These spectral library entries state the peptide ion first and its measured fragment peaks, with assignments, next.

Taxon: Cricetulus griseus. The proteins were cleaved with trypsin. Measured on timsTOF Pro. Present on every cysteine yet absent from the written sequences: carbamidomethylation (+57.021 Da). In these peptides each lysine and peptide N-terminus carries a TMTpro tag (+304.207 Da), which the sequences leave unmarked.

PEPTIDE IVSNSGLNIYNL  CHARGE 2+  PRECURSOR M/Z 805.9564
m=115.052;h=5.5
m=119.059;h=6.8
m=136.078;h=78.1 immonium Y
m=139.069;h=9.8
m=147.051;h=9.3
m=156.086;h=8.0
m=169.124;h=6.3
m=212.101;h=10.4
m=228.132;h=5.7 y2-H2O
m=230.171;h=5.0
m=239.156;h=11.5
m=251.248;h=75.6
m=253.244;h=66.3
m=257.255;h=100.0
m=261.270;h=96.8
m=263.276;h=81.4
m=265.284;h=77.5
m=281.128;h=10.8
m=285.228;h=12.1
m=309.230;h=17.5
m=313.165;h=13.1
m=319.155;h=6.3
m=333.191;h=9.3
m=341.181;h=7.8
m=373.212;h=6.6
m=397.206;h=6.7
m=399.274;h=16.5
m=418.304;h=13.8 b1
m=436.749;h=5.5
m=440.239;h=4.7
m=442.204;h=5.0
m=517.367;h=16.2 b2
m=529.773;h=5.2
m=598.388;h=6.1
m=601.859;h=6.8
m=602.356;h=13.3
m=604.396;h=7.7 b3
m=609.418;h=5.7
m=629.877;h=5.1
m=631.381;h=7.1
m=649.352;h=6.5
m=689.450;h=11.1
m=714.379;h=6.3
m=717.411;h=6.6
m=718.444;h=22.0 b4
m=727.374;h=5.9
m=740.412;h=5.3
m=787.465;h=12.9 b5-H2O
m=828.428;h=4.9
m=844.496;h=16.6 b6-H2O
m=861.487;h=5.9
m=862.492;h=56.5 b6
m=975.581;h=17.1 b7
m=1061.621;h=5.2 a8
m=1071.623;h=20.6 b8-H2O
m=1073.611;h=9.8
m=1089.619;h=39.6 b8
m=1163.547;h=7.1
m=1185.674;h=5.5 b9-NH3
m=1202.700;h=7.0 b9
m=1348.748;h=5.4 b10-NH3
m=1611.866;h=5.4
m=1697.906;h=5.7
m=1966.015;h=6.0
ID confidence: high, 99%

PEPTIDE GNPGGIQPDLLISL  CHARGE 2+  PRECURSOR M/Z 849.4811
m=120.082;h=13.0
m=136.075;h=8.1
m=141.093;h=3.5
m=143.119;h=10.8
m=155.086;h=5.3
m=173.132;h=5.2
m=185.094;h=20.1
m=199.174;h=8.1
m=201.138;h=2.6
m=208.109;h=3.4
m=212.103;h=4.4 internal-PGG
m=213.088;h=35.7
m=227.104;h=4.0
m=253.244;h=35.3
m=255.252;h=45.2
m=257.256;h=37.3
m=261.267;h=37.2
m=265.282;h=43.6
m=326.171;h=14.0 internal-PDL
m=341.142;h=8.1 internal-QPD
m=349.228;h=5.9
m=365.222;h=4.5
m=373.178;h=2.5
m=391.197;h=3.2
m=400.732;h=8.6
m=417.179;h=4.7
m=418.300;h=2.5
m=439.256;h=7.6 internal-PDLL
m=448.295;h=3.8
m=453.244;h=4.6 internal-PGGIQ
m=454.233;h=3.5
m=459.322;h=3.9
m=476.277;h=14.9 b2
m=483.300;h=2.7
m=521.294;h=2.6
m=552.338;h=4.2 internal-PDLLI
m=562.293;h=3.5
m=629.368;h=2.9
m=630.349;h=11.3 b4
m=646.407;h=13.3
m=687.372;h=50.4 b5
m=721.399;h=3.9
m=759.490;h=7.6
m=772.463;h=12.6 a6
m=776.488;h=3.2
m=800.456;h=56.8 b6
m=817.481;h=5.9
m=833.482;h=5.2
m=887.551;h=11.2
m=891.498;h=2.7
m=901.543;h=8.1
m=928.516;h=100.0 b7
m=948.525;h=12.5
m=1025.584;h=2.9
m=1031.566;h=2.7
m=1047.593;h=23.1
m=1140.599;h=13.2 b9
m=1146.675;h=2.8
m=1235.669;h=5.5 b10-H2O
m=1253.689;h=8.1 b10
m=1274.713;h=5.3
m=1366.758;h=4.4 b11
m=1500.851;h=6.1
m=1567.864;h=2.9
ID confidence: fairly high, 90%